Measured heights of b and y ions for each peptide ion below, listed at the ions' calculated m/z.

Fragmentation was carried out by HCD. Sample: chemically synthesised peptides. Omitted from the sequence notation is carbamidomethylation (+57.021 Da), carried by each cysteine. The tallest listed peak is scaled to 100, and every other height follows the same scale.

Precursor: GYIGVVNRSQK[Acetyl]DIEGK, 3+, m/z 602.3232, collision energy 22
204.134 1.0 y2
221.092 11.0 b2
334.176 7.0 b3
391.198 3.0 b4
490.266 4.0 b5
589.334 1.0 b6
608.818 7.0 y10 2+
658.352 28.0 y11 2+
707.886 13.0 y12 2+
736.397 100.0 y13 2+
736.896 40.0 b13 2+
792.939 30.0 y14 2+

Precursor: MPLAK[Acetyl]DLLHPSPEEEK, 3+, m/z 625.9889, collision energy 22
147.113 3.0 y1
229.101 7.6 b2
276.155 12.1 y2
342.185 12.1 b3
408.193 10.6 y7 2+
413.222 4.5 b4
476.722 9.1 y8 2+
531.294 33.3 b9 2+
583.327 3.0 b5
589.806 12.1 y10 2+
631.293 1.5 y5
647.320 7.6 y11 2+
698.354 7.6 b6
732.372 22.7 y12 2+
736.384 6.1 b13 2+
767.891 47.0 y13 2+
800.906 27.3 b14 2+
815.378 28.8 y7
824.433 66.6 y14 2+
865.427 9.1 b15 2+
872.959 100.0 y15 2+
924.522 6.1 b8
1061.581 4.5 b9

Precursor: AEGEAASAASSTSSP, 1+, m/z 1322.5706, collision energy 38
116.071 5.0 y1
201.087 46.0 b2
203.103 8.0 y2
258.108 100.0 b3
387.151 25.0 b4
458.188 21.0 b5
529.225 14.0 b6
616.257 16.0 b7
687.294 10.0 b8
758.332 4.0 b9

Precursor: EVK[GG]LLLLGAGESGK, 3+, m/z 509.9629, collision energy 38
147.113 8.0 y1
204.134 15.0 y2
229.118 2.0 b2
274.637 1.0 y6 2+
291.166 44.0 y3
420.209 6.0 y4
471.256 5.0 b3
477.230 33.0 y5
548.267 20.0 y6
584.340 4.0 b4
605.289 100.0 y7
697.424 8.0 b5
718.373 32.0 y8
810.508 6.0 b6
831.457 5.0 y9
944.541 2.0 y10

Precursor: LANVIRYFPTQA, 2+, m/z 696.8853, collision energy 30
185.128 18.0 b2
218.114 32.0 y2
299.171 28.0 b3
319.161 8.0 y3
398.240 7.0 b4
416.214 57.0 y4
563.282 5.0 y5
667.425 13.0 b6
830.488 15.0 b7
882.447 12.0 y7
977.557 100.0 b8
995.531 22.0 y8
1094.599 8.0 y9
1175.657 27.0 b10
1208.642 15.0 y10
1279.679 3.0 y11

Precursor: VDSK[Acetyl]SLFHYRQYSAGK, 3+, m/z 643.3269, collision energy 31
147.113 11.0 y1
204.134 15.0 y2
215.103 36.0 b2
275.171 9.0 y3
302.135 4.0 b3
327.166 4.0 y6 2+
362.203 12.0 y4
405.217 3.0 y7 2+
486.749 6.0 y8 2+
525.267 5.0 y5
555.278 22.0 y9 2+
628.812 30.0 y10 2+
653.325 4.0 y6
685.354 25.0 y11 2+
702.357 1.0 b11 2+
728.870 100.0 y12 2+
783.889 1.0 b12 2+
809.426 8.0 y7
813.923 34.0 y13 2+
827.405 3.0 b13 2+
857.439 99.0 y14 2+
891.434 5.0 b15 2+
914.952 98.0 y15 2+
956.484 1.0 b8
972.490 15.0 y8
1109.549 14.0 y9
1256.617 10.0 y10
1369.701 3.0 y11
1456.733 4.0 y12

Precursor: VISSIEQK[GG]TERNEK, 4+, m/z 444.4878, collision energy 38
147.113 100.0 y1
213.160 31.0 b2
276.155 7.0 y2
300.192 5.0 b3
388.698 4.0 y6 2+
390.198 11.0 y3
509.767 20.0 y7 2+
546.299 24.0 y4
573.797 19.0 y8 2+
615.322 8.0 b10 2+
638.318 38.0 y9 2+
675.342 25.0 y5
694.860 20.0 y10 2+
738.376 19.0 y11 2+
776.390 67.0 y6
781.892 13.0 y12 2+
1018.528 27.0 y7
1146.586 19.0 y8
1275.629 14.0 y9

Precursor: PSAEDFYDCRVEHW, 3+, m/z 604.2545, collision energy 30
185.092 43.0 b2
205.097 35.0 y1
256.129 11.0 b3
342.156 45.0 y2
385.172 14.0 b4
443.703 63.0 y6 2+
471.199 7.0 y3
500.199 21.0 b5
501.217 7.0 y7 2+
570.267 4.0 y4
582.748 8.0 y8 2+
621.248 6.0 b10 2+
647.267 7.0 b6
656.282 30.0 y9 2+
670.782 3.0 b11 2+
713.796 25.0 y10 2+
726.368 2.0 y5
735.304 16.0 b12 2+
778.317 21.0 y11 2+
803.833 16.0 b13 2+
813.836 61.0 y12 2+
857.352 100.0 y13 2+
886.399 12.0 y6
925.357 9.0 b8
1001.426 13.0 y7
1164.489 10.0 y8
1311.557 4.0 y9
1426.584 4.0 y10
1469.600 4.0 b12

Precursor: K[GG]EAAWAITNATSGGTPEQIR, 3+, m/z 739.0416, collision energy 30
175.119 13.0 y1
288.203 7.0 y2
321.682 17.0 y5 2+
372.188 14.0 b2
386.193 7.0 b6 2+
416.262 8.0 y3
442.735 6.0 b7 2+
443.225 16.0 b3
493.259 15.0 b8 2+
514.262 22.0 b4
523.267 2.0 y10 2+
545.304 4.0 y4
550.280 8.0 b9 2+
585.799 37.0 b10 2+
636.323 6.0 b11 2+
642.357 100.0 y5
666.331 2.0 y13 2+
700.341 26.0 b5
743.405 18.0 y6
771.378 71.0 b6
800.426 45.0 y7
857.448 92.0 y8
884.462 46.0 b7
900.432 2.0 b17 2+
922.469 2.0 y18 2+
944.480 94.0 y9
985.510 15.0 b8
1045.527 57.0 y10
1099.553 7.0 b9
1116.564 10.0 y11
1170.590 6.0 b10
1230.607 8.0 y12
1271.638 2.0 b11
1331.655 4.0 y13

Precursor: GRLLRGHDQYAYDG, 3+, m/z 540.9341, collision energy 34
191.066 28.0 y2
214.130 2.0 b2
354.130 4.0 y3
395.743 6.0 b7 2+
453.257 72.0 b8 2+
517.286 71.0 b9 2+
596.399 1.0 b5
598.818 68.0 b10 2+
634.336 100.0 b11 2+
715.868 18.0 b12 2+
773.381 5.0 b13 2+

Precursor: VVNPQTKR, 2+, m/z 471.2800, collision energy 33
175.119 14.0 y1
199.144 36.0 b2
266.664 1.0 y4 2+
303.214 2.0 y2
313.187 9.0 b3
315.190 39.0 y5 2+
372.212 27.0 y6 2+
404.262 8.0 y3
421.746 8.0 y7 2+
532.320 7.0 y4
629.373 100.0 y5
743.416 92.0 y6
842.484 10.0 y7

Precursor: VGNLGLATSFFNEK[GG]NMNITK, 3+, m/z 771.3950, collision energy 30
147.113 20.0 y1
157.097 20.0 b2
248.160 38.0 y2
271.140 100.0 b3
361.245 12.0 y3
384.224 15.0 b4
441.246 4.0 b5
475.287 22.0 y4
603.301 7.0 y9 2+
606.328 15.0 y5
676.835 14.0 y10 2+
720.371 31.0 y6
750.369 14.0 y11 2+
793.885 13.0 y12 2+
844.409 27.0 y13 2+
879.928 28.0 y14 2+
936.470 16.0 y15 2+
962.509 23.0 y7
964.980 36.0 y16 2+
1021.522 9.0 y17 2+
1091.551 20.0 y8
1107.055 7.0 y19 2+
1107.583 7.0 b11
1205.594 29.0 y9
1352.663 21.0 y10
1499.731 13.0 y11
1586.763 7.0 y12

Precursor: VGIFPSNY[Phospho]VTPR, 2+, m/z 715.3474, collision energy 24
270.181 42.0 b3
272.172 6.0 y2
373.219 5.0 y3
417.250 21.0 b4
472.288 2.0 y4
507.226 86.0 y8 2+
514.302 2.0 b5
580.760 97.0 y9 2+
637.302 5.0 y10 2+
665.813 4.0 y11 2+
829.360 2.0 y6
916.392 7.0 y7
1013.445 100.0 y8
1057.475 1.0 b9
1158.523 1.0 b10
1160.514 10.0 y9